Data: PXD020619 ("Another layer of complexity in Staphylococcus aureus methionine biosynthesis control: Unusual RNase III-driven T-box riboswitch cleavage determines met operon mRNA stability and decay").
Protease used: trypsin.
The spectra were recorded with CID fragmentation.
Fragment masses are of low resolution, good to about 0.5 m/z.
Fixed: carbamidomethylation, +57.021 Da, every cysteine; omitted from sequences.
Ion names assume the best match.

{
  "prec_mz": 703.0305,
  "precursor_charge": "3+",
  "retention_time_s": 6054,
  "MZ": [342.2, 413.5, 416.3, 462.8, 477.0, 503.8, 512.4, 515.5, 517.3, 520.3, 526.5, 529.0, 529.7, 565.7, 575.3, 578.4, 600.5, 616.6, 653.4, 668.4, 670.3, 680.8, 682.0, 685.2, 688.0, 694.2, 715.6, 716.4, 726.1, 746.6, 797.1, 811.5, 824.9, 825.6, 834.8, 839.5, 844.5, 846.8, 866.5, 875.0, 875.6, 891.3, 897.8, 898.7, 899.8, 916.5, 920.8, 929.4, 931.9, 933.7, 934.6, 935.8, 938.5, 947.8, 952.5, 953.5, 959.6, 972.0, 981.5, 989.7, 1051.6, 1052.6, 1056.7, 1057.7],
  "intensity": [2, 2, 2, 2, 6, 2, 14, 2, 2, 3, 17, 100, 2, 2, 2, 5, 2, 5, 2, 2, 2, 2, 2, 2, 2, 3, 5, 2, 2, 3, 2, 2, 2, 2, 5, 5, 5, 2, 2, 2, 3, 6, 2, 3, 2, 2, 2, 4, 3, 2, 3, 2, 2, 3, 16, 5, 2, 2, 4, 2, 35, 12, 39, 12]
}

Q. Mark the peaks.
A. y5+ (515.5), b9++ (526.5), y10++ (529.0), y11++ (578.4), y6+ (616.6), y7+ (715.6), y7+ isotope (716.4), b13++ (746.6), b7+ (839.5), y8+ (844.5), b16++ (875.0), b8-H2O+ (934.6), b8+ (952.5), b8+ isotope (953.5), b9+ (1051.6), b9+ isotope (1052.6), y10+ (1056.7), y10+ isotope (1057.7)

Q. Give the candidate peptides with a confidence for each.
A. SYMDRGELVPDEVTVGIVK (near certain, 99%)

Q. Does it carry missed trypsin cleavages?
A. 1, C-terminal to R5.